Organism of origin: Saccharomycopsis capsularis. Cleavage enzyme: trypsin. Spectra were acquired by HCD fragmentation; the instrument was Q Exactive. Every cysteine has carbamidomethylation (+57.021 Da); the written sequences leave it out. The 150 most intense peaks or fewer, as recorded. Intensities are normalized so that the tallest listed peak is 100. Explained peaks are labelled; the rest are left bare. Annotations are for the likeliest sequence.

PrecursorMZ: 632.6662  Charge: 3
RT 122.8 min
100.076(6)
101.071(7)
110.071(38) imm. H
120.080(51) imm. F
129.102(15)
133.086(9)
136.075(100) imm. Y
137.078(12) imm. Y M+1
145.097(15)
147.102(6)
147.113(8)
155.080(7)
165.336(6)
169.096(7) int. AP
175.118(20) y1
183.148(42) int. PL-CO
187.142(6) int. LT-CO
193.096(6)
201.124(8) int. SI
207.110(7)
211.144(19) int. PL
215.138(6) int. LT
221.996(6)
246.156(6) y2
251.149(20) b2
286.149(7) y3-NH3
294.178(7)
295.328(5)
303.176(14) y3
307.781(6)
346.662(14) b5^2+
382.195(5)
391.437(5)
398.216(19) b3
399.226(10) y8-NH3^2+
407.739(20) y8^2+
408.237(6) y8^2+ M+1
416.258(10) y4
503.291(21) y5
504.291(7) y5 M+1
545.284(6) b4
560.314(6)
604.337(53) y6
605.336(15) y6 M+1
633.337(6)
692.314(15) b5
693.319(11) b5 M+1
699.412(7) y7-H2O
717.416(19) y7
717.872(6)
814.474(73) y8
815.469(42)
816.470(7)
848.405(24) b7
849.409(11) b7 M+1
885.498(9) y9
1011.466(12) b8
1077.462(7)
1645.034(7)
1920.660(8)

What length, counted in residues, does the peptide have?
Its length is 17 residues.

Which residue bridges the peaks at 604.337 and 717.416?
Measured gap 113.079 versus residue mass 113.084: a match to leucine or isoleucine (L/I).

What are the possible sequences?
LHFFM[Oxidation]VGYAPLTSIGAR
Chance of being right: 0.99

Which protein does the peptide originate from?
Tubulin beta chain (Q9HGV8), residues 247 to 263.